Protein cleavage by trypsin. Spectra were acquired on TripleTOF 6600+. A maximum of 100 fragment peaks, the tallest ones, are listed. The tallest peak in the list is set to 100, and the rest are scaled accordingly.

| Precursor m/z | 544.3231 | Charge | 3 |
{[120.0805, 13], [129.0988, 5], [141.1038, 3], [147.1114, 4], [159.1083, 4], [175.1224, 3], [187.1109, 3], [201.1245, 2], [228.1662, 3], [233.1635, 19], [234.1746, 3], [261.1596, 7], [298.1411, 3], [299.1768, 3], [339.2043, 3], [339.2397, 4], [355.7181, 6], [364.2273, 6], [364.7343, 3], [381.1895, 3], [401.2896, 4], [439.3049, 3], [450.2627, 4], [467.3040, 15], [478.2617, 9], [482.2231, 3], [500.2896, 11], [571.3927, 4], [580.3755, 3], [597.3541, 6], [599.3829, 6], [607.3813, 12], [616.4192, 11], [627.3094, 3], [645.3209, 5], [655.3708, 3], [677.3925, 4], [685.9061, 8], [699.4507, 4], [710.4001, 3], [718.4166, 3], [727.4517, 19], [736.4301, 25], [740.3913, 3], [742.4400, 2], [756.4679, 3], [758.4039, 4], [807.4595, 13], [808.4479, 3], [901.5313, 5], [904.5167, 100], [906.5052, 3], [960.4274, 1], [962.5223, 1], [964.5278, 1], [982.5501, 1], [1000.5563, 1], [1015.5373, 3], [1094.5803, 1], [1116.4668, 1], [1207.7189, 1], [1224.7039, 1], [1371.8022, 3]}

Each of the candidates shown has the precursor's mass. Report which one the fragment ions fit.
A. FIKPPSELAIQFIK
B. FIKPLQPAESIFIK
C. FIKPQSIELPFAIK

Answer B: FIKPLQPAESIFIK.

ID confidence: secure
Fragment ions: y8 904.5167; y6 736.4301; b6 727.4517; a2 233.1635; imm F 120.0805; y7 807.4595; y5 607.3813; y12^2+ 685.9061; b2 261.1596; b5 599.3829; b6-NH3^2+ 355.7181; b6^2+ 364.2273; PAESIF internal 645.3209; y1 147.1114; a5 571.3927; b12-H2O^2+ 677.3925; a6 699.4507; IKP internal 339.2397; PAE internal 298.1411; PLQ internal 339.2043; y6-H2O 718.4166; y9-NH3 1015.5373; SI internal 201.1245; y13^2+ 742.4400; b11 1224.7039; b10-NH3 1094.5803